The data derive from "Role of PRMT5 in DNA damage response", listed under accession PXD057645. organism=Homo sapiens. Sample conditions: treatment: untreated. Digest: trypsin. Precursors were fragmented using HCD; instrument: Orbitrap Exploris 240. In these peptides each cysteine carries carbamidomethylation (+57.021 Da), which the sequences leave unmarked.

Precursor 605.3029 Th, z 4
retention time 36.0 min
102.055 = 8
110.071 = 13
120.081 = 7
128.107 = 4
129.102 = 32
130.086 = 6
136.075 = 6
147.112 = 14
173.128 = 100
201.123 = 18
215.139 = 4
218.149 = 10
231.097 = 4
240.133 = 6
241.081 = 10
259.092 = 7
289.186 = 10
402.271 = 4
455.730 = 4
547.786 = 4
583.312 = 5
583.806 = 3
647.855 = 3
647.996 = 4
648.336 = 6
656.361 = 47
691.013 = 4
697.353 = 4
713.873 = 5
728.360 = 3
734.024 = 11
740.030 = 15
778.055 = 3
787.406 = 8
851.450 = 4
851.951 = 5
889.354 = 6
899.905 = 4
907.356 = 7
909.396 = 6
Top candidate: SLEEEEKFDPNERYLHLAAK
Assignment confidence: very likely, 90%
Other contenders: none
Modifications: none | Chemical formula: C107H164N28O36 | Calculated monoisotopic mass: 2417.1863 Da | Error: -1.6 ppm | Intensity explained: 79% | Bond coverage: 9 of 19 | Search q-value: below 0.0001 | Organism: Homo sapiens | Neutral mass: 2417.182 Da | Order not shown by the fragments: S1-L2, P10-H16
Fragment ions:
102.055: Imm-E
110.071: Imm-H
120.081: Imm-F
129.102: y1-H2O
130.086: y1-NH3
136.075: Imm-Y
147.112: y1
173.128: a2
201.123: b2
218.149: y2
231.097: int EE-CO
241.081: int EE-H2O
259.092: int EE
289.186: y3
402.271: y4
656.361: y11^2+
713.873: y12^2+
740.030: y18^3+
787.406: y13^2+
851.450: y14^2+
851.951: y14^2+ M+1